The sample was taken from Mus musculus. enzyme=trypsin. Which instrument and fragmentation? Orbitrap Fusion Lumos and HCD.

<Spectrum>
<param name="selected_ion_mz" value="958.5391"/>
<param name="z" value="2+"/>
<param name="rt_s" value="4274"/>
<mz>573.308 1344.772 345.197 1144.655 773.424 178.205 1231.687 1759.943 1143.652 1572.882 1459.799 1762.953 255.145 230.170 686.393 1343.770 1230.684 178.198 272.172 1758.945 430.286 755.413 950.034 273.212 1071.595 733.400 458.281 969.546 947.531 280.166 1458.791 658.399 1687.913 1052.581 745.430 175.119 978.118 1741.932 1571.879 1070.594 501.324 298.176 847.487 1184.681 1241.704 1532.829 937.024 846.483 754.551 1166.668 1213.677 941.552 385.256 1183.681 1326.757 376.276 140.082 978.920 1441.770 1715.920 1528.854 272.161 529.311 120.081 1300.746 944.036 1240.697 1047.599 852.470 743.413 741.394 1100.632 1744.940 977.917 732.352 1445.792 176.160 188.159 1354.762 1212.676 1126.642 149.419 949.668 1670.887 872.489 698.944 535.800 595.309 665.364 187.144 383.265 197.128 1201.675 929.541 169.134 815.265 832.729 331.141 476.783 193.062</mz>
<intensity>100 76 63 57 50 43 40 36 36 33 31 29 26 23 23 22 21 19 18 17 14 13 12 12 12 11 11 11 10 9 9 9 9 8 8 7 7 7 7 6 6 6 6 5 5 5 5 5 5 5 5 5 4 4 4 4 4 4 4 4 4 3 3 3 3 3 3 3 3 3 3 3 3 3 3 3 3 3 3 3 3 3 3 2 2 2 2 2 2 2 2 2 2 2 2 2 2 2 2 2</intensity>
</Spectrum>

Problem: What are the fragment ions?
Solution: 175.119: y1, 272.172: y2, 385.256: y3, 529.311: y5, 733.400: y7, 846.483: y8, 947.531: y9, 1143.652: y11, 1230.684: y12, 1343.770: y13, 1458.791: y14, 1571.879: y15, 345.197: b1, 458.281: b2, 573.308: b3, 686.393: b4, 773.424: b5, 969.546: b7, 1070.594: b8, 1183.681: b9, 1240.697: b10, 255.145: y2-NH3, 1212.676: y12-H2O, 1441.770: y14-NH3, 755.413: b5-H2O, 852.470: b6-H2O, 1052.581: b8-H2O, 430.286: a2, 658.399: a4, 745.430: a5, 941.552: a7, 950.034: parent-NH3²⁺, 169.134: PV-CO internal, 197.128: PV internal, 272.161: TIG internal, 280.166: LSP-H2O internal, 298.176: LSP internal, 120.081: Imm-F, 230.170: intact tag, 1184.681: b9 13C

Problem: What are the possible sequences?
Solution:
1) [TMT6plex]-DIDLSPVTIGFGSIPR (99%)

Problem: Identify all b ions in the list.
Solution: b1, b2, b3, b4, b5, b7, b8, b9 and b10.

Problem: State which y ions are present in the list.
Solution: y1, y2, y3, y5, y7, y8, y9, y11, y12, y13, y14 and y15.